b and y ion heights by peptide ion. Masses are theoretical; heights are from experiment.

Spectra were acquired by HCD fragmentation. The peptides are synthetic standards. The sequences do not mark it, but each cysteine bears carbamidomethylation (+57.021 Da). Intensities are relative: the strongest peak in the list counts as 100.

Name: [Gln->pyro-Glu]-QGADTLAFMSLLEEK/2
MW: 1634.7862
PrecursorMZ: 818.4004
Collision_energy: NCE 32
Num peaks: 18
147.113 8 y1
240.098 4 b3
276.155 12 y2
355.125 11 b4
405.198 18 y3
456.173 100 b5
518.282 22 y4
569.257 23 b6
631.366 9 y5
640.294 33 b7
718.398 26 y6
787.362 6 b8
849.439 27 y7
918.403 1 b9
996.507 43 y8
1067.544 50 y9
1180.628 11 y10
1281.676 2 y11

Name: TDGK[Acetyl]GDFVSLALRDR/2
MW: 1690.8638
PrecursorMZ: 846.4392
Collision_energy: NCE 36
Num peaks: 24
175.119 41 y1
217.082 7 b2
274.103 1 b3
290.146 7 y2
382.167 1 b7^2
415.746 4 y7^2
444.209 4 b4
465.280 4 y8^2
501.230 1 b5
538.814 64 y9^2
596.328 3 y10^2
616.257 5 b6
624.838 3 y11^2
630.368 4 y5
709.891 4 y12^2
738.402 100 y13^2
743.452 1 y6
763.326 2 b7
795.915 4 y14^2
830.484 8 y7
929.553 1 y8
1076.621 4 y9
1248.670 4 y11
1517.759 7 b14

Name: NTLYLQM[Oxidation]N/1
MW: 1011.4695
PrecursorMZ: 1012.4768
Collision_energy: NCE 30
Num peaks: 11
133.061 28 y1
216.098 58 b2
280.096 100 y2
329.182 97 b3
408.155 49 y3
492.245 58 b4
521.239 39 y4
605.329 22 b5
684.302 13 y5
733.388 11 b6
797.386 11 y6

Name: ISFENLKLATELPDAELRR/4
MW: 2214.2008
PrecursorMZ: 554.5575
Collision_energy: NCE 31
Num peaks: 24
175.119 7 y1
201.123 26 b2
222.656 3 y3^2
322.696 22 y5^2
380.209 2 y6^2
416.732 3 b7^2
428.735 32 y7^2
477.234 16 b4
485.277 41 y8^2
549.799 27 y9^2
580.332 18 y15^3
600.323 100 y10^2
623.346 3 y16^3
635.841 100 y11^2
644.384 6 y5
672.369 25 y17^3
692.383 89 y12^2
701.380 23 y18^3
756.431 4 y13^2
832.456 16 b7
856.464 7 y7
869.994 21 y15^2
934.515 15 y16^2
945.540 5 b8

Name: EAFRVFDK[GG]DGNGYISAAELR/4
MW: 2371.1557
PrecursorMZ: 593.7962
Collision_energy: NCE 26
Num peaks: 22
175.119 3 y1
201.087 2 b2
288.203 10 y2
323.680 4 y6^2
380.222 2 y7^2
417.246 9 y3
488.283 38 y4
504.257 3 b4
559.320 28 y5
603.325 3 b5
646.352 100 y6
697.328 2 b11^2
725.839 5 b12^2
750.393 7 b6
754.379 1 y13^2
759.436 19 y7
807.371 15 b13^2
863.913 3 b14^2
865.420 7 b7
907.429 2 b15^2
1107.558 1 b8
1222.585 1 b9

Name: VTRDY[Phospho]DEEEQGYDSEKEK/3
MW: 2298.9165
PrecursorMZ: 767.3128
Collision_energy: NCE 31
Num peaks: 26
147.113 5 y1
276.155 6 y2
404.250 11 y3
415.658 6 b6^2
472.251 6 b4
478.222 17 y8^2
480.179 6 b7^2
542.251 16 y9^2
544.700 18 b8^2
606.773 6 y10^2
609.222 20 b9^2
620.325 27 y5
701.762 12 b11^2
715.281 6 b5
735.352 38 y6
735.815 5 y12^2
830.308 37 b6
898.415 27 y7
955.437 100 y8
959.351 49 b7
1083.495 23 y9
1088.393 66 b8
1212.538 14 y10
1217.436 42 b9
1345.494 12 b10
1402.516 7 b11

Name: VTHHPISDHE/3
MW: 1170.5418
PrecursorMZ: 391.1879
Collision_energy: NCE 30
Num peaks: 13
148.060 13 y1
201.123 11 b2
285.119 34 y2
338.182 9 b3
349.161 25 y6^2
417.691 27 y7^2
475.241 12 b4
486.220 15 y8^2
487.178 45 y4
536.744 17 y9^2
600.262 22 y5
697.315 100 y6
834.374 28 y7

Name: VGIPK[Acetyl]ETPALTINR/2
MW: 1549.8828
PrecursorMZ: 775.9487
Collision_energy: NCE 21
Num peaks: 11
270.181 1 b3
503.294 1 y4
537.340 1 b5
641.362 100 y11^2
666.382 1 b6
697.904 4 y12^2
767.430 3 b7
784.468 4 y7
885.515 3 y8
1014.558 2 y9
1281.716 5 y11

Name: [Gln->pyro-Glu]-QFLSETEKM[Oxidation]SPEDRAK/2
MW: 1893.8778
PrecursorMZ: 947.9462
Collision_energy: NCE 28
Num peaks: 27
218.150 4 y2
372.192 37 b3
374.251 100 y3
459.224 29 b4
489.278 45 y4
539.271 13 y9^2
588.266 15 b5
603.793 9 y10^2
618.321 7 y5
654.317 47 y11^2
689.314 27 b6
715.373 81 y6
718.838 16 y12^2
762.354 40 y13^2
802.405 85 y7
818.896 9 y14^2
839.375 11 b14^2
874.893 18 b15^2
946.452 6 b8
1077.536 33 y9
1093.487 13 b9
1180.519 17 b10
1206.578 24 y10
1307.626 15 y11
1406.614 6 b12
1521.641 18 b13
1523.701 8 y13

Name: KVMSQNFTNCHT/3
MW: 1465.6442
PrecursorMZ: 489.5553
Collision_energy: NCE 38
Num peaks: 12
120.066 100 y1
129.066 44 y2^2
228.171 12 b2
257.124 91 y2
359.211 41 b3
417.155 37 y3
446.243 16 b4
531.198 50 y4
574.302 22 b5
632.246 56 y5
688.345 34 b6
779.314 6 y6

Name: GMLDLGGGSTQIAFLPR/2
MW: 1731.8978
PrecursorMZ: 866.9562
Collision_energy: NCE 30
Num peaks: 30
175.119 6 y1
189.069 18 b2
272.172 42 y2
302.153 9 b3
385.256 26 y3
417.180 33 b4
530.264 12 b5
532.324 16 y4
587.286 5 b6
602.328 2 y12^2
603.361 28 y5
658.870 6 y13^2
701.329 3 b8
716.445 11 y6
772.925 2 y15^2
788.361 2 b9
844.504 10 y7
945.552 12 y8
1017.467 3 b11
1032.584 12 y9
1089.605 19 y10
1130.551 2 b12
1146.627 39 y11
1201.588 2 b13
1203.648 100 y12
1316.732 17 y13
1348.657 1 b14
1431.759 14 y14
1461.741 2 b15
1544.843 2 y15

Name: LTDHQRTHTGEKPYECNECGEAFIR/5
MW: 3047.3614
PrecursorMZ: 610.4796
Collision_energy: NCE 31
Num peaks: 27
175.119 29 y1
215.139 6 b2
218.139 5 y3^2
253.658 5 y4^2
288.203 23 y2
426.705 7 y7^2
435.271 48 y3
467.225 4 b4
495.249 6 b8^2
506.309 100 y4
555.609 4 b14^3
595.283 4 b5
598.624 8 b15^3
635.351 23 y5
638.805 13 b11^2
651.967 12 b16^3
689.982 30 b17^3
692.373 77 y6
702.853 10 b12^2
732.986 31 y18^3
751.385 4 b6
786.339 5 b19^3
805.346 6 b20^3
832.911 5 b14^2
852.403 24 y7
897.432 8 b15^2
1034.469 3 b17^2

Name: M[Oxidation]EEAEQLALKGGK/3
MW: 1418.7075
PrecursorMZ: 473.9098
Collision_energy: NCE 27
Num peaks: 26
147.113 10 y1
195.129 1 y4^2
204.134 2 y2
251.671 7 y5^2
261.156 28 y3
277.085 25 b2
287.190 25 y6^2
343.732 17 y7^2
389.251 26 y4
406.128 21 b3
407.761 20 y8^2
472.282 18 y9^2
477.165 18 b4
502.335 59 y5
507.801 59 y10^2
572.322 67 y11^2
573.372 100 y6
606.208 26 b5
636.843 26 y12^2
686.456 44 y7
734.266 31 b6
814.515 10 y8
847.350 4 b7
918.387 2 b8
943.557 4 y9
1014.594 2 y10